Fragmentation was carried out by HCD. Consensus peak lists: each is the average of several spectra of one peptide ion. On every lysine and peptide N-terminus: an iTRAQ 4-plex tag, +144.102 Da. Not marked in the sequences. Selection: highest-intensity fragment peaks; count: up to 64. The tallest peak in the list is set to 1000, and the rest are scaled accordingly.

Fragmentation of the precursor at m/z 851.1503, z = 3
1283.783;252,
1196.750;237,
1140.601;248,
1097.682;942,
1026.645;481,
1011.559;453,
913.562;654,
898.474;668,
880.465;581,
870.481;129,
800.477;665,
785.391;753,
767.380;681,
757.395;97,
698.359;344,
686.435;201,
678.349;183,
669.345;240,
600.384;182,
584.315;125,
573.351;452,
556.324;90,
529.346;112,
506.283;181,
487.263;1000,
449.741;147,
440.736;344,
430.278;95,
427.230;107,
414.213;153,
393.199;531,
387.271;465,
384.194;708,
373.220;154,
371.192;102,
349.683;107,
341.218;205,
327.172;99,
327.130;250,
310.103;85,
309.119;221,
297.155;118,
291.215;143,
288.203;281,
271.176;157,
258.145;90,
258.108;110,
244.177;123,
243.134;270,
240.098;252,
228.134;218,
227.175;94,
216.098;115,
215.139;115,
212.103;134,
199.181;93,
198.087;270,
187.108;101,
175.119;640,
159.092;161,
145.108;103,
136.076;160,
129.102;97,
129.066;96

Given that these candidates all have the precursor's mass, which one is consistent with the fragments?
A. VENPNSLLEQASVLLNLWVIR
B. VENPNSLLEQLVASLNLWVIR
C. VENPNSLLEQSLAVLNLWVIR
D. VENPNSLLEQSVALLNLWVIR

Result: D, VENPNSLLEQSVALLNLWVIR. Ion types: b and y; matched: 18 for A, 17 for B, 18 for C and 20 for D.

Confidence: confident, 99%
Fragment assignments: 145.108 (intact tag), 159.092 (imm. W), 175.119 (y1), 187.108 (internal SV), 198.087 (internal QS-H2O), 199.181 (internal LL-CO), 212.103 (internal NP), 215.139 (internal LE-CO), 216.098 (internal QS), 227.175 (internal LL), 228.134 (internal LN), 240.098 (internal EQ-H2O), 243.134 (internal LE), 244.177 (b1), 258.108 (internal EQ), 258.145 (internal SVA), 271.176 (y2-NH3), 288.203 (y2), 341.218 (internal LLN), 371.192 (internal LEQ), 373.220 (b2), 387.271 (y3), 414.213 (internal NLW), 487.263 (b3), 556.324 (y4-NH3), 573.351 (y4), 584.315 (b4), 686.435 (y5), 698.359 (b5), 757.395 (a6), 767.380 (b6-H2O), 785.391 (b6), 800.477 (y6), 870.481 (a7), 880.465 (b7-H2O), 898.474 (b7), 913.562 (y7), 1011.559 (b8), 1026.645 (y8), 1097.682 (y9), 1140.601 (b9), 1196.750 (y10), 1283.783 (y11)